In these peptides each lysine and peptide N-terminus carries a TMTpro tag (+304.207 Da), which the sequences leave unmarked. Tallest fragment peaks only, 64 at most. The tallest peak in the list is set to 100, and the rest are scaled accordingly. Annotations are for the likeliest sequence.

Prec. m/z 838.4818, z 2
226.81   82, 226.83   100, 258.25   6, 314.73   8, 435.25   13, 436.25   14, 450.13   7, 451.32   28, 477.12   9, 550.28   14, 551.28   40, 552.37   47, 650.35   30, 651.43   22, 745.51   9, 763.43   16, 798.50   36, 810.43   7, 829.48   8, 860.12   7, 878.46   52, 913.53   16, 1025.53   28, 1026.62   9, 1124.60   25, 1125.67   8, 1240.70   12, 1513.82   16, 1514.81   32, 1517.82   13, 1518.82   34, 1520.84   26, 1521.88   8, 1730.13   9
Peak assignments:
- y1+ +K, 451.32
- y2+ +T, 552.37
- y3+ +V, 651.43
- y4+ +F, 798.50
- y5+ +D, 913.53
- y6+ +L, 1026.62
- y7+ +V, 1125.67
- y8+ +D, 1240.70
- b1+ +M, 436.25
- b2+ +D, 551.28
- b3+ +V, 650.35
- b4+ +L, 763.43
- b5+ +D, 878.46
- b6+ +F, 1025.53
- b7+ +V, 1124.60
- precursor-H2O++, 829.48
Peptide call: MDVLDFVTK (0.99)
PTMs: only the fixed ones | Molecular formula: C64[13C]14H128N12[15N]4O21S | Calculated mass: 1674.9512 Da | Share of listed intensity explained: 49% | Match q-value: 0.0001

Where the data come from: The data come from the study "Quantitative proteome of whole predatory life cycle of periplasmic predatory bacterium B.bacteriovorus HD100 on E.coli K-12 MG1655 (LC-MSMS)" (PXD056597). Organism: Bdellovibrio bacteriovorus HD100. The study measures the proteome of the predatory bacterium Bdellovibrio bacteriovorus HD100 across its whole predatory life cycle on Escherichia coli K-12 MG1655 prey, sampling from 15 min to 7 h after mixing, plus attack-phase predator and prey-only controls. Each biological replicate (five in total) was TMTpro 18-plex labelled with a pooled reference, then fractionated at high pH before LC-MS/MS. Experimental condition: strain: HD100 and K-12 MG1655; material: cell pellet; genotype: wild type; medium: Ca/HEPES buffer. Proteolysis was carried out with trypsin. Mass spectrometer: Orbitrap Fusion Lumos.